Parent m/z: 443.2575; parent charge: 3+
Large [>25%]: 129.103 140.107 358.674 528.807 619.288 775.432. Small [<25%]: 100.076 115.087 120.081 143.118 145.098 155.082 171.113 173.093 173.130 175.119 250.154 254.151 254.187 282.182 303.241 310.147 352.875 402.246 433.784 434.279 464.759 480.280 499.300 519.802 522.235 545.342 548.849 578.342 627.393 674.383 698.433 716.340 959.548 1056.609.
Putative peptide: ATVPK(prop)TEIREK
Estimated confidence: fairly confident
Elemental formula: C58H102N16O19
Mass error: -0.0 ppm
Protein: Small ribosomal subunit protein eS24 (RPS24, P62847)
Location: 33-43
Taxon: Homo sapiens
Residues the ladder does not order: A1-T2, I8-K11
Peak assignments: y1-H2O 129.103, a2 145.098, b2-H2O 155.082, b2 173.093, b3-H2O 254.151, y8+++ 352.875, y7++ 480.280, y8-H2O++ 519.802, y8++ 528.807, y4 545.342, y9++ 578.342, y5 674.383, y6 775.432, y7 959.548, y8 1056.609

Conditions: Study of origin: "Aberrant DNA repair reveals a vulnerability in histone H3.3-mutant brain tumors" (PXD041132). Taxon: Homo sapiens. Digestion enzyme: trypsin. Acquisition: HCD on Q Exactive HF.